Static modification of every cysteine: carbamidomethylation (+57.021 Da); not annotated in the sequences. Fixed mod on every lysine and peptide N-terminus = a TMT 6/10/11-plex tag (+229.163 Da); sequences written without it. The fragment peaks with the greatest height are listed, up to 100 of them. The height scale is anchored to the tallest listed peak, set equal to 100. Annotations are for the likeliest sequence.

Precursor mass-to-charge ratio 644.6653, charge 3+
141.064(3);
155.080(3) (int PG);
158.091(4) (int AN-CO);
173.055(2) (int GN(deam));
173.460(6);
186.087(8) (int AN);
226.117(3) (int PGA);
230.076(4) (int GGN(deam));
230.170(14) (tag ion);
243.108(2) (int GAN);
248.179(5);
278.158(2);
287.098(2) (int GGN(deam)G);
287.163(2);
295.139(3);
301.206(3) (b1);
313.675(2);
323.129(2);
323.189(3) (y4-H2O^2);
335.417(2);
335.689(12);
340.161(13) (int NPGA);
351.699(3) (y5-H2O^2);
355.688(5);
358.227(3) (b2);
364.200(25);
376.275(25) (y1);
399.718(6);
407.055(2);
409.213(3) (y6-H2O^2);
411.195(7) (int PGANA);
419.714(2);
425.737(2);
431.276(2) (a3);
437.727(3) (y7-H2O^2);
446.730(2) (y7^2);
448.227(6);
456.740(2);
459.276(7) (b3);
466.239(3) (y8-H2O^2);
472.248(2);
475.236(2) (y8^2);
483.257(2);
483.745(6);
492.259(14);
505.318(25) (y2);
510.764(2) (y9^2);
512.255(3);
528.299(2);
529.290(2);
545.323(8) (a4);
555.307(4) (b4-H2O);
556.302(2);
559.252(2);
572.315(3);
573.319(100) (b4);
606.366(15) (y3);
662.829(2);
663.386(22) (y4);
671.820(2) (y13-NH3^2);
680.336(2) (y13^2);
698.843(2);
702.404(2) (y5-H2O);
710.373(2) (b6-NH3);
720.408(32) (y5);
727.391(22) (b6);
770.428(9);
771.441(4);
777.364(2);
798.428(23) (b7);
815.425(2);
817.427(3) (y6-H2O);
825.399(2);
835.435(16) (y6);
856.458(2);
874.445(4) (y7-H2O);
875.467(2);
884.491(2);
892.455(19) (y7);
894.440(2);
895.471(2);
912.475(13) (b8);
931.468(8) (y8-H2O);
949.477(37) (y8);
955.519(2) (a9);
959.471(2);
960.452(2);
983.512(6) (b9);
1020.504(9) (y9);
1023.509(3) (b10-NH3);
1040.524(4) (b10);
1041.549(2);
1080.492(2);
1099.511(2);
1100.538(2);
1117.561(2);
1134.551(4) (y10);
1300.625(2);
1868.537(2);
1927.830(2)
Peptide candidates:
- AGTNPGANAGGN(deam)GGTEK 0.99
Mods: deamidation on N12 | Chemical formula: C73[13C]8H132N22[15N]2O30 | Monoisotopic mass: 1930.9750 Da | Error: -0.5 ppm | Matched intensity: 74% | Order not fixed by the main ion series: P5-G6

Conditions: Source species: Arabidopsis thaliana. Recorded for this sample: material: seedling. Protease for the digest: trypsin. Data were collected with HCD fragmentation on Q Exactive.